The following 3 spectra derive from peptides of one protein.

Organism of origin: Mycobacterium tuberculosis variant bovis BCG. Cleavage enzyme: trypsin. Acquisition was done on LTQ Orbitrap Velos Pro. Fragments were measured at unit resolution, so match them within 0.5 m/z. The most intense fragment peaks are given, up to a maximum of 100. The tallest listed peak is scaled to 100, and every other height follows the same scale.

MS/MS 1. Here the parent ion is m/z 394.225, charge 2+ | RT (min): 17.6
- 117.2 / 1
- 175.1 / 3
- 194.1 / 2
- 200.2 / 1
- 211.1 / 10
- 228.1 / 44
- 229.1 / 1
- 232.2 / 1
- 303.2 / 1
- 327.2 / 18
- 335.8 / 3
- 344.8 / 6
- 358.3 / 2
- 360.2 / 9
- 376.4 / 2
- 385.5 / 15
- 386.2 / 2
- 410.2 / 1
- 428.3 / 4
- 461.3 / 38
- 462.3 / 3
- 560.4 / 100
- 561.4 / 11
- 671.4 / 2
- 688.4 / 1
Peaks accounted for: 175.1 (y1+), 232.2 (y2+), 303.2 (y3+), 360.2 (y4+), 461.3 (y5+), 560.4 (y6+), 344.8 (y7++), 228.1 (b2+), 327.2 (b3+), 428.3 (b4+), 335.8 (y7-H2O++), 211.1 (b2-NH3+), 410.2 (b4-H2O+), 200.2 (a2+), 385.5 (prec-H2O++), 462.3 (y5+ 13C), 561.4 (y6+ 13C)
ID: VQVTGAGR
Certainty: very high
Next best: nothing close

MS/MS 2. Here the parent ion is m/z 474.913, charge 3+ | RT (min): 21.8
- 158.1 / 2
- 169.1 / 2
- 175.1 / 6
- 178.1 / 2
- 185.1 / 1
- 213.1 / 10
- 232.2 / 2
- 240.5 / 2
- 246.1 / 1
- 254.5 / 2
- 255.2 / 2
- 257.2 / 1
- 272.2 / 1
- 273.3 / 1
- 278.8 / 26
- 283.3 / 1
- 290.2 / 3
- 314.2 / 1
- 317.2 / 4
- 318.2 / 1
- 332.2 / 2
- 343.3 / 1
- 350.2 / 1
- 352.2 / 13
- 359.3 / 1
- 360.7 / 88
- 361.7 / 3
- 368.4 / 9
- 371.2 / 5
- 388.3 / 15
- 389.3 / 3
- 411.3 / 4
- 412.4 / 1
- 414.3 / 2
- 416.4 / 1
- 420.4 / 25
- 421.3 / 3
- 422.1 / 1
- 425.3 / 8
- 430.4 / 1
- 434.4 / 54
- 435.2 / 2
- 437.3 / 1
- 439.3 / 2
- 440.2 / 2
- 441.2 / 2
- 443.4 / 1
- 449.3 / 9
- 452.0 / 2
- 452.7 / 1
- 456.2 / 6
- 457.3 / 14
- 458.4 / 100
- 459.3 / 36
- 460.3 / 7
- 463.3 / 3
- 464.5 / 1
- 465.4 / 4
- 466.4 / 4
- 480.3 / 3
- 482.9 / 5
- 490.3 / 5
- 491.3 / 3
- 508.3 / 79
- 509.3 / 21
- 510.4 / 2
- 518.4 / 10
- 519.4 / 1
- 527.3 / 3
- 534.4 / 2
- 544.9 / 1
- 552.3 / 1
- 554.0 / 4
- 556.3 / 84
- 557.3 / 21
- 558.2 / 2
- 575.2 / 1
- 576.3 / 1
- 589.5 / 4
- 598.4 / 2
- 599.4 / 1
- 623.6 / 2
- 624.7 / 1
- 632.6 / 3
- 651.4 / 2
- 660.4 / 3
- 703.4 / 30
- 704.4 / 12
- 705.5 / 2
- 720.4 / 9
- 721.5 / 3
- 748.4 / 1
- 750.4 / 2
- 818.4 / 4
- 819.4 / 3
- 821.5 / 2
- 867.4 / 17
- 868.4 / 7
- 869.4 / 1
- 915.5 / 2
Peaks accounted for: 175.1 (y1+), 317.2 (y3+), 388.3 (y4+), 556.3 (y6+), 278.8 (y6++), 703.4 (y7+), 818.4 (y8+), 458.4 (y9++), 508.3 (b4+), 720.4 (b6+), 360.7 (b6++), 867.4 (b7+), 434.4 (b7++), 482.9 (b8++), 518.4 (b9++), 554.0 (b10++), 589.5 (b11++), 449.3 (y9-H2O++), 490.3 (b4-H2O+), 389.3 (y4+ 13C), 509.3 (b4+ 13C), 557.3 (y6+ 13C), 704.4 (y7+ 13C), 721.5 (b6+ 13C), 819.4 (y8+ 13C), 868.4 (b7+ 13C)
ID: VRDHPDFPAAAAR
Certainty: very high
Next best: nothing close

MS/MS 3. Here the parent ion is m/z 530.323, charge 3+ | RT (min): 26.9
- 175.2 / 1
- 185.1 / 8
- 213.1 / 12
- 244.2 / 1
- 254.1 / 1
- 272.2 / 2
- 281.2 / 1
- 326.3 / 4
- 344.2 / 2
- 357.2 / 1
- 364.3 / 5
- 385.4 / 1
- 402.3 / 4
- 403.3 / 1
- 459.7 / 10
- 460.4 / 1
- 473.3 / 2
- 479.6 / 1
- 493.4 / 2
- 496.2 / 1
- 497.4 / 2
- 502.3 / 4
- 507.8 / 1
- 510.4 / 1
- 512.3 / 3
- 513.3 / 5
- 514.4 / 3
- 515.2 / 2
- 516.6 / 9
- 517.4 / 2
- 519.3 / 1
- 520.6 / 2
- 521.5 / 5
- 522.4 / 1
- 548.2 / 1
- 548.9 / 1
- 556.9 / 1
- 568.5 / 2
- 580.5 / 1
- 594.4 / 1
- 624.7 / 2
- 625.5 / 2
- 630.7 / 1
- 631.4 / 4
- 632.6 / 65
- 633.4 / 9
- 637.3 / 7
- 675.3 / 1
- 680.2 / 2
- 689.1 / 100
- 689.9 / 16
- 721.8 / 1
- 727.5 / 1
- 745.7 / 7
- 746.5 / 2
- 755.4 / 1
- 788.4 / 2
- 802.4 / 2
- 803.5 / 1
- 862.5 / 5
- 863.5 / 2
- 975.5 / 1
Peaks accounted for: 402.3 (y3+), 364.3 (y6++), 632.6 (y11++), 689.1 (y12++), 459.7 (y12+++), 745.7 (y13++), 213.1 (b2+), 326.3 (b3+), 862.5 (b8+), 185.1 (a2+), 403.3 (y3+ 13C), 863.5 (b8+ 13C)
ID: VILPRPGEPLDVRK
Certainty: very high
Next best: nothing close

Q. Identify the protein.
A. Galactofuranosyltransferase GlfT2 (glfT2, O53585).

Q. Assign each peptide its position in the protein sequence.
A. VILPRPGEPLDVRK (12-25), VQVTGAGR (81-88), VRDHPDFPAAAAR (205-217).

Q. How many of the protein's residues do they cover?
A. Residues covered: 35; residues in the protein: 637; coverage: 5%.